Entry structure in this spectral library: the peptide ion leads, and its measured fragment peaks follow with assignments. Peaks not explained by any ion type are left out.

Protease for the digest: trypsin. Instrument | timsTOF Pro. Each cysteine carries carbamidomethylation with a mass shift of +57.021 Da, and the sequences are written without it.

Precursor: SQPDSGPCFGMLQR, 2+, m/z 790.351
300.1150   1 (PDS internal); 303.1745   3 (y2); 416.2585   1 (y3); 572.2292   1 (b6); 604.3195   6 (y5)
751.3879   3 (y6); 781.3384   2 (precursor-H2O²⁺); 911.4192   2 (y7); 1008.4705   10 (y8); 1065.4910   6 (y9)
1152.5212   6 (y10); 1267.5509   4 (y11); 1346.5896   6 (y12-H2O); 1364.6013   100 (y12); 1579.6953   6 (precursor)
Reliability: near certain

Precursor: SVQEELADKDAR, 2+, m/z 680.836
287.1754   3 (a3); 361.1796   3 (y3); 387.1508   4 (QEE internal); 459.2365   5 (y8²⁺); 489.2760   17 (y4)
555.2344   7 (b5-H2O); 578.7838   12 (y10-H2O²⁺); 587.7855   36 (y10²⁺); 604.3011   21 (y5); 675.3394   18 (y6)
686.3420   3 (b6); 788.4296   21 (y7); 917.4740   11 (y8); 1028.5061   5 (y9-H2O); 1046.5106   21 (y9)
1115.5133   6 (b10); 1157.5483   24 (y10-NH3); 1174.5668   10 (y10); 1360.6693   100 (precursor)
Reliability: near certain

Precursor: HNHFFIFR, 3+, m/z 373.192
224.1097   7 (a2); 234.0997   5 (b2-H2O); 252.1058   32 (b2); 305.1592   28 (y2-NH3); 371.1535   100 (b3-H2O)
389.1684   22 (b3); 435.2687   23 (y3); 582.3362   19 (y4)
Reliability: very likely